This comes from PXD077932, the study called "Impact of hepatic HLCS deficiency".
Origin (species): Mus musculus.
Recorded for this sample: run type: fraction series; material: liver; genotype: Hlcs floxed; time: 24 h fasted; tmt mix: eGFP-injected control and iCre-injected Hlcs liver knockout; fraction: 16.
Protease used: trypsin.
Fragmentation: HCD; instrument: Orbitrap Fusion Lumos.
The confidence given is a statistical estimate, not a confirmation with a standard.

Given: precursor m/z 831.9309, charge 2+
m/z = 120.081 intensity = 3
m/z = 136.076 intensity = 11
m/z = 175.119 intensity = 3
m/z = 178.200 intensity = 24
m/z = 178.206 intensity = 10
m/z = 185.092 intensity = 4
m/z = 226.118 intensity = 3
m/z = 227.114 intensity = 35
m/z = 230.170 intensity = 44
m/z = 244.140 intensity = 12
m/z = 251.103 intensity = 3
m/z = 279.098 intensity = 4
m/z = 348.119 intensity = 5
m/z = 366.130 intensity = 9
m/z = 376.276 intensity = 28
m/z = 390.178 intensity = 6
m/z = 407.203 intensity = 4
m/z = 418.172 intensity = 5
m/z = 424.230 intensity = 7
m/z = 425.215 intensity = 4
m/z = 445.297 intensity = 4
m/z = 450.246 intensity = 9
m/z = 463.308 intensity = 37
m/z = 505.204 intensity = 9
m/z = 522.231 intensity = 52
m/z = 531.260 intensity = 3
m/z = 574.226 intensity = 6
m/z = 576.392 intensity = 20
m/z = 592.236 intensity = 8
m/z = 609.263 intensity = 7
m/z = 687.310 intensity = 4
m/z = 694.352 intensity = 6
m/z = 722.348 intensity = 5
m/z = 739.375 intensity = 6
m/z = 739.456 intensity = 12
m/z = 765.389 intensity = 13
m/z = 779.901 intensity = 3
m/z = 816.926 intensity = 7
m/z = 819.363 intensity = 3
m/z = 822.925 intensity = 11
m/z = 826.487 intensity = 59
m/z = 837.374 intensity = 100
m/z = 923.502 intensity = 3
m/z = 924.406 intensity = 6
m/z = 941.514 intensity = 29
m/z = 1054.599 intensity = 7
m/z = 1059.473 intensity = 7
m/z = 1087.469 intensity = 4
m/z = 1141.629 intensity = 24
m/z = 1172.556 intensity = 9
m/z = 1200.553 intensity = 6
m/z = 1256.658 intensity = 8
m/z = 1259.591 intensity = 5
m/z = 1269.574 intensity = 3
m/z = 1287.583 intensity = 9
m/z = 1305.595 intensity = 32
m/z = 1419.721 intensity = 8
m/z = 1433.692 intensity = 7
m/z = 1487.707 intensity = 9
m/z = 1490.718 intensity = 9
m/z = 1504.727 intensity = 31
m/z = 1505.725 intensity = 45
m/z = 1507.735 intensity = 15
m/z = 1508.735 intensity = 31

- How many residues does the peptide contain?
  Length: 12 residues.

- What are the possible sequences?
  SRYDSIDSYLSK[+229.1629] [confident, 99%]

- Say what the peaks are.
  immonium Y = 136.076, b2-NH3+ = 227.114, intact tag = 230.170, b2+ = 244.140, int SY = 251.103, int YD = 279.098, int YDS-H2O = 348.119, int YDS = 366.130, y1+ = 376.276, b3-NH3+ = 390.178, b3+ = 407.203, y2-H2O+ = 445.297, y2+ = 463.308, b4-NH3+ = 505.204, b4+ = 522.231, y3+ = 576.392, b5-NH3+ = 592.236, b5+ = 609.263, a6+ = 694.352, b6+ = 722.348, y4+ = 739.456, y11-NH3++ = 779.901, b7-H2O+ = 819.363, p-H2O++ = 822.925, y5+ = 826.487, b7+ = 837.374, y6-H2O+ = 923.502, b8+ = 924.406, y6+ = 941.514, y7+ = 1054.599, a9+ = 1059.473, b9+ = 1087.469, y8+ = 1141.629, a10+ = 1172.556, b10+ = 1200.553, y9+ = 1256.658, a11+ = 1259.591, b11-H2O+ = 1269.574, b11+ = 1287.583, y10+ = 1419.721

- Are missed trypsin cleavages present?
  1 skipped, after R2.

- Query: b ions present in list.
  b2, b3, b4, b5, b6, b7, b8, b9, b10 and b11.

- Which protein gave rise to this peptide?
  Glutamate--cysteine ligase catalytic subunit (Gclc, P97494), residues 327 to 338.